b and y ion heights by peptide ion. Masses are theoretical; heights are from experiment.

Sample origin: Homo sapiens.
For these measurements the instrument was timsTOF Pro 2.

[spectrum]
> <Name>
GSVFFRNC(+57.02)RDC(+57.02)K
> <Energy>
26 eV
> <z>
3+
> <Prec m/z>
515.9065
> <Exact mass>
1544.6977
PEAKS
- moz=244.13 ab=688 id=b3
- moz=369.65 ab=259 id=y5^2
- moz=578.26 ab=807 id=y8^2
- moz=578.27 ab=252 id=y4
- moz=620.29 ab=384 id=b10^2
- moz=651.80 ab=1000 id=y9^2
- moz=701.33 ab=357 id=y10^2
- moz=744.85 ab=479 id=y11^2
- moz=852.35 ab=348 id=y6

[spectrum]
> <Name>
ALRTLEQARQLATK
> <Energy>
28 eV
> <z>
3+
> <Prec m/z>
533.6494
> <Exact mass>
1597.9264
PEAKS
- moz=248.16 ab=493 id=y2
- moz=341.23 ab=922 id=b3
- moz=520.30 ab=511 id=b9^2
- moz=555.36 ab=448 id=b5
- moz=560.34 ab=329 id=y5
- moz=584.33 ab=594 id=b10^2
- moz=629.86 ab=233 id=y11^2
- moz=640.88 ab=1000 id=b11^2
- moz=676.39 ab=909 id=b12^2
- moz=684.40 ab=484 id=b6
- moz=726.92 ab=470 id=b13^2
- moz=812.46 ab=46 id=b7
- moz=915.54 ab=333 id=y8
- moz=1039.60 ab=416 id=b9

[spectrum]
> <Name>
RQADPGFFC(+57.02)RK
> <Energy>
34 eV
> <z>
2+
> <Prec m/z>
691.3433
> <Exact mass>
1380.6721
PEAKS
- moz=356.20 ab=511 id=b3
- moz=471.23 ab=1000 id=b4
- moz=625.31 ab=344 id=b6
- moz=772.37 ab=389 id=b7
- moz=911.46 ab=378 id=y7
- moz=1097.52 ab=278 id=y9
- moz=1225.58 ab=139 id=y10

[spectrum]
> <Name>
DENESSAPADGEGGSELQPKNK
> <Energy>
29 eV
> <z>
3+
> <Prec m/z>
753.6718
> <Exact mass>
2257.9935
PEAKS
- moz=261.16 ab=966 id=y2
- moz=488.16 ab=916 id=b4
- moz=575.19 ab=210 id=b5
- moz=763.88 ab=1000 id=y15^2
- moz=886.43 ab=840 id=y18^2
- moz=950.95 ab=655 id=y19^2

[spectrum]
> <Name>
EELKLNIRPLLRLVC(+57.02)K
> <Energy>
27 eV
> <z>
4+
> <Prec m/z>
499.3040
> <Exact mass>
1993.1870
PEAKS
- moz=307.14 ab=695 id=y2
- moz=499.81 ab=875 id=y8^2
- moz=519.30 ab=514 id=y4
- moz=603.86 ab=706 id=b10^2
- moz=634.41 ab=712 id=y10^2
- moz=675.40 ab=565 id=y5
- moz=691.43 ab=429 id=y11^2
- moz=747.97 ab=1000 id=y12^2
- moz=868.56 ab=299 id=y14^2
- moz=998.62 ab=429 id=y8

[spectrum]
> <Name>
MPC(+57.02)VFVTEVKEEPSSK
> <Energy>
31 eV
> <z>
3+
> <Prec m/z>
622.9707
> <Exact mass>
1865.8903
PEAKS
- moz=229.10 ab=542 id=b2
- moz=389.13 ab=399 id=b3
- moz=418.23 ab=463 id=y4
- moz=488.20 ab=128 id=b4
- moz=516.76 ab=769 id=y9^2
- moz=547.27 ab=335 id=y5
- moz=596.30 ab=360 id=b10^2
- moz=616.82 ab=512 id=y11^2
- moz=635.27 ab=315 id=b5
- moz=660.82 ab=512 id=b11^2
- moz=676.31 ab=296 id=y6
- moz=690.36 ab=522 id=y12^2
- moz=725.34 ab=369 id=b12^2
- moz=734.34 ab=493 id=b6
- moz=739.89 ab=655 id=y13^2
- moz=773.87 ab=660 id=b13^2
- moz=804.41 ab=635 id=y7
- moz=817.38 ab=389 id=b14^2
- moz=819.91 ab=552 id=y14^2
- moz=835.38 ab=739 id=b7
- moz=868.43 ab=1000 id=y15^2
- moz=903.48 ab=458 id=y8
- moz=964.43 ab=251 id=b8
- moz=1032.52 ab=251 id=y9
- moz=1063.50 ab=493 id=b9
- moz=1133.57 ab=345 id=y10
- moz=1191.59 ab=217 id=b10
- moz=1232.64 ab=286 id=y11

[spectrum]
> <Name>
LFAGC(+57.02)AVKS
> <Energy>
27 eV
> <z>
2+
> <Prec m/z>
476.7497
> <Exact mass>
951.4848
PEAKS
- moz=404.25 ab=723 id=y4
- moz=564.28 ab=588 id=y5
- moz=621.30 ab=351 id=y6
- moz=692.34 ab=1000 id=y7
- moz=719.35 ab=527 id=b7
- moz=839.41 ab=845 id=y8

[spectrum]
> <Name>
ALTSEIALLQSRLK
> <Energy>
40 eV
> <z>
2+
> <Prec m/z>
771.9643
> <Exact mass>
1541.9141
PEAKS
- moz=260.20 ab=109 id=y2
- moz=286.18 ab=158 id=b3
- moz=373.21 ab=170 id=b4
- moz=416.30 ab=187 id=y3
- moz=502.25 ab=667 id=b5
- moz=503.33 ab=476 id=y4
- moz=615.33 ab=621 id=b6
- moz=631.39 ab=995 id=y5
- moz=686.37 ab=498 id=b7
- moz=744.47 ab=1000 id=y6
- moz=799.46 ab=338 id=b8
- moz=857.56 ab=614 id=y7
- moz=912.54 ab=345 id=b9
- moz=928.59 ab=879 id=y8
- moz=1041.68 ab=677 id=y9
- moz=1170.72 ab=384 id=y10
- moz=1257.75 ab=222 id=y11
- moz=1283.73 ab=103 id=b12
- moz=1358.80 ab=106 id=y12

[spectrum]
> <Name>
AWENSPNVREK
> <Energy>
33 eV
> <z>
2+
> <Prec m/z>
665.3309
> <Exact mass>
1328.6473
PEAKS
- moz=258.12 ab=731 id=b2
- moz=387.17 ab=675 id=b3
- moz=501.21 ab=519 id=b4
- moz=531.32 ab=712 id=y4
- moz=588.24 ab=737 id=b5
- moz=645.37 ab=544 id=y5
- moz=742.42 ab=669 id=y6
- moz=829.45 ab=769 id=y7
- moz=943.50 ab=631 id=y8
- moz=1054.51 ab=306 id=b9
- moz=1072.54 ab=1000 id=y9
- moz=1183.55 ab=125 id=b10

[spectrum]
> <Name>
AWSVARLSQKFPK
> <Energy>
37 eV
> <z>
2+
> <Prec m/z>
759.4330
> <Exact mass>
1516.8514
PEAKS
- moz=244.17 ab=876 id=y2
- moz=345.16 ab=1000 id=b3
- moz=391.23 ab=802 id=y3
- moz=519.33 ab=595 id=y4
- moz=647.39 ab=504 id=y5
- moz=671.36 ab=686 id=b6
- moz=871.48 ab=496 id=b8
- moz=999.54 ab=289 id=b9
- moz=1003.60 ab=281 id=y8
- moz=1127.63 ab=463 id=b10
- moz=1274.70 ab=281 id=b11

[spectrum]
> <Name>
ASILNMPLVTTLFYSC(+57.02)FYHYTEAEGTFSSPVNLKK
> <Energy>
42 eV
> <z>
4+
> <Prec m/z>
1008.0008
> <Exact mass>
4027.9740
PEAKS
- moz=272.16 ab=404 id=b3
- moz=385.24 ab=312 id=b4
- moz=499.29 ab=372 id=b5
- moz=502.33 ab=388 id=y4
- moz=589.33 ab=503 id=y11^2
- moz=630.33 ab=454 id=b6
- moz=698.46 ab=454 id=y6
- moz=872.52 ab=366 id=y8
- moz=954.48 ab=1000 id=y17^2
- moz=1036.01 ab=317 id=y18^2
- moz=1130.05 ab=279 id=b19^2
- moz=1177.66 ab=459 id=y11
- moz=1233.08 ab=661 id=y21^2
- moz=1444.68 ab=372 id=y24^2
- moz=1545.73 ab=49 id=y26^2

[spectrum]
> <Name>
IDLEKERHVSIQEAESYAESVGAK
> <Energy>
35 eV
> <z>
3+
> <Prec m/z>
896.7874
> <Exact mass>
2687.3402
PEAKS
- moz=560.81 ab=585 id=b9^2
- moz=590.31 ab=462 id=y6
- moz=604.33 ab=719 id=b10^2
- moz=660.87 ab=620 id=b11^2
- moz=724.90 ab=836 id=b12^2
- moz=789.42 ab=719 id=b13^2
- moz=824.41 ab=491 id=y8
- moz=889.46 ab=620 id=b15^2
- moz=911.45 ab=1000 id=y9
- moz=932.97 ab=790 id=b16^2
- moz=1111.53 ab=275 id=y11
- moz=1240.57 ab=433 id=y12

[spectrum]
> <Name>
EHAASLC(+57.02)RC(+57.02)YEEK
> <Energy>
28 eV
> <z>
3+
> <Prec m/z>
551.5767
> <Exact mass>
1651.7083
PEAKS
- moz=267.11 ab=623 id=b2
- moz=276.16 ab=553 id=y2
- moz=338.15 ab=340 id=b3
- moz=385.17 ab=633 id=b7^2
- moz=568.26 ab=526 id=y4
- moz=579.26 ab=420 id=y8^2
- moz=609.30 ab=314 id=b6
- moz=622.77 ab=681 id=y9^2
- moz=658.29 ab=1000 id=y10^2
- moz=689.29 ab=500 id=b11^2
- moz=693.81 ab=1000 id=y11^2
- moz=753.81 ab=660 id=b12^2
- moz=1044.42 ab=309 id=y7
- moz=1157.51 ab=436 id=y8
- moz=1315.58 ab=165 id=y10

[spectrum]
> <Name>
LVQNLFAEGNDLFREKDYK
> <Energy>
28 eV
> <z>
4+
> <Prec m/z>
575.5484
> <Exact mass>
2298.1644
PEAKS
- moz=213.16 ab=418 id=b2
- moz=310.18 ab=609 id=y2
- moz=341.22 ab=541 id=b3
- moz=425.20 ab=391 id=y3
- moz=455.26 ab=859 id=b4
- moz=493.26 ab=386 id=y7^2
- moz=553.30 ab=268 id=y4
- moz=568.35 ab=523 id=b5
- moz=664.34 ab=659 id=y10^2
- moz=692.85 ab=550 id=y11^2
- moz=715.41 ab=813 id=b6
- moz=757.37 ab=354 id=y12^2
- moz=786.45 ab=623 id=b7
- moz=792.89 ab=1000 id=y13^2
- moz=838.44 ab=218 id=y6
- moz=866.42 ab=391 id=y14^2
- moz=922.96 ab=436 id=y15^2
- moz=979.98 ab=414 id=y16^2
- moz=985.51 ab=264 id=y7
- moz=1314.67 ab=41 id=b12